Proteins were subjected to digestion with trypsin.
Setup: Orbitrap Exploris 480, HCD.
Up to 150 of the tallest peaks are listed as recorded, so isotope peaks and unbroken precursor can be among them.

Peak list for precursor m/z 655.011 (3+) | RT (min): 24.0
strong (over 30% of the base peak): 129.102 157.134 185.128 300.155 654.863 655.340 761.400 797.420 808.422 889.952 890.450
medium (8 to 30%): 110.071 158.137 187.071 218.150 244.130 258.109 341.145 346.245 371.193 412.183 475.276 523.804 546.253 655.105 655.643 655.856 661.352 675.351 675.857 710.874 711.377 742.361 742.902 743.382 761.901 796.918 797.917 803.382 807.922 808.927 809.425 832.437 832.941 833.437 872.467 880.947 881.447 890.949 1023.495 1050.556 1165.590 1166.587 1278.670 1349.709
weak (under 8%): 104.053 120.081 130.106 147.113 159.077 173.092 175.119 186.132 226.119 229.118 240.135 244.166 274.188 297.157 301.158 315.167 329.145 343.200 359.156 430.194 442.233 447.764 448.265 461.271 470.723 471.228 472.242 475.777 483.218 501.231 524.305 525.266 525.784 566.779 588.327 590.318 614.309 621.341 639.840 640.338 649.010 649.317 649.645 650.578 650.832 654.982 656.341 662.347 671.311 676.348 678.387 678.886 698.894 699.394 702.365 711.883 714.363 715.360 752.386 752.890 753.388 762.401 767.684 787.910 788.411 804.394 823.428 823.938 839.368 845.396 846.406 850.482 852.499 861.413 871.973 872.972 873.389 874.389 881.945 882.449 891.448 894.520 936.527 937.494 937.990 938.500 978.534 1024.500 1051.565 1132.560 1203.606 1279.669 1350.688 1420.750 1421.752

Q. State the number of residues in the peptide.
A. A total of 19 residues.

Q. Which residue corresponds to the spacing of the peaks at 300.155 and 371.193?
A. Observed 71.038, residue mass 71.037, matched to alanine (A).

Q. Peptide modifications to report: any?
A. No.

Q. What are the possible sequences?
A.
1. ALDAATAALDNKFAEDKAK [99%]

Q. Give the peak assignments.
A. 157.134 a2+, 890.450 y17++ 13C, 889.952 y17++, 808.422 y7+, 129.102 y1-H2O+, 185.128 b2+, 761.400 y14++, 797.420 y15++ 13C, 300.155 b3+, 796.918 y15++, 890.949 y17++ 13C2, 761.901 y14++ 13C, 832.437 y16++, 832.941 y16++ 13C, 710.874 y13++, 675.351 y12++, 1165.590 y10+, 711.377 y13++ 13C, 881.447 y17-H2O++ 13C, 258.109 int. DAA, 218.150 y2+, 1349.709 y12+, 1050.556 y9+, 880.947 y17-H2O++, 675.857 y12++ 13C, 1278.670 y11+, 158.137 a2+ 13C, 244.130 int. DK, 346.245 y3+, 833.437 y16++ 13C2, 187.071 int. DA, 661.352 y6+, 371.193 b4+, 1166.587 y10+ 13C, 797.917 y15++ 13C2, 809.425 y7+ 13C, 762.401 y14++ 13C2, 147.113 y1+, 461.271 y4+, 881.945 y17-H2O++ 13C2, 639.840 y11++, 359.156 int. DAAT, 229.118 int. LD, 788.411 y15-NH3++, 614.309 b7+, 1279.669 y11+ 13C, 590.318 y5+, 752.890 y14-NH3++, 173.092 int. AT, 891.448 y17++ 13C3, 301.158 b3+ 13C, 787.910 y15-H2O++, 823.938 y16-H2O++ 13C, 823.428 y16-H2O++, 315.167 int. DKA, 1420.750 y13+, 1051.565 y9+ 13C, 649.010 precursor-H2O+++, 1421.752 y13+ 13C, 937.990 y18-H2O++ 13C, 186.132 b2+ 13C, 442.233 b5+, 525.784 y9++, 159.077 int. DA-CO, 640.338 y11++ 13C, 525.266 b6-H2O+, 882.449 y17-H2O++ 13C3, 937.494 y18-H2O++, 130.106 y1-H2O+ 13C, 702.365 y13-NH3++, 711.883 y13++ 13C2, 120.081 imm(F), 343.200 a4+, 753.388 y14-NH3++ 13C

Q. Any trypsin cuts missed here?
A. 2, C-terminal to K12 and K17.